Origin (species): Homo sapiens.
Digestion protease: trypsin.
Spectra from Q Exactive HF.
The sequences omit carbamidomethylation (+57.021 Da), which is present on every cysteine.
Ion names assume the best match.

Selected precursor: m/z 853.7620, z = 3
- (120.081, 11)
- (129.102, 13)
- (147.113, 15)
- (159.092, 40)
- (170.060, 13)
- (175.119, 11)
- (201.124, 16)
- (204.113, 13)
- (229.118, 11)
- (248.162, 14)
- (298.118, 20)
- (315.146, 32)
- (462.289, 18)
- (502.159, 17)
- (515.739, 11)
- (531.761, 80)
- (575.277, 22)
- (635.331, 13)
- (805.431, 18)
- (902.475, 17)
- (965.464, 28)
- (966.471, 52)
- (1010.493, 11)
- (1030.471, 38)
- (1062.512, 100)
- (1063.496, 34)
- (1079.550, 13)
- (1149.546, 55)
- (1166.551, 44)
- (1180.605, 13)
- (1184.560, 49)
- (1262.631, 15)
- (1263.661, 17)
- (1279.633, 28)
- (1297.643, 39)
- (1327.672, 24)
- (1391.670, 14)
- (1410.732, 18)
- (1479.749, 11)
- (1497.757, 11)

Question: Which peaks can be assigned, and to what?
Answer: y9 (1062.512), y9^2 (531.761), y10 (1149.546), b11 (1184.560), b11-18 (1166.551), b12 (1297.643), y8 (965.464), b12-18 (1279.633), y10^2 (575.277), y7 (805.431), y4 (462.289), b13 (1410.732), int(PCED) (502.159), a2 (201.124), y1 (147.113), y11 (1262.631), y2 (248.162), y1-18 (129.102), b14 (1497.757), b2 (229.118), b14-18 (1479.749), imm F (120.081), b9 (1010.493)

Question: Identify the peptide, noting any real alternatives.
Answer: LDLTGPHFESSILSPCEDVTLTK, probability 99%

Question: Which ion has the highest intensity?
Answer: At m/z 1062.512 the ion is y9, which denotes the last 9 residues (PCEDVTLTK), charge 1+.

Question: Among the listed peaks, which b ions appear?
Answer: b2, b9, b11, b12, b13 and b14.

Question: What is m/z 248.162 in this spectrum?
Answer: The ion observed at m/z 248.162 is y2. It represents the last 2 residues (TK), charge 1+.

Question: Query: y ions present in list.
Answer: y1, y2, y4, y7, y8, y9, y10 and y11.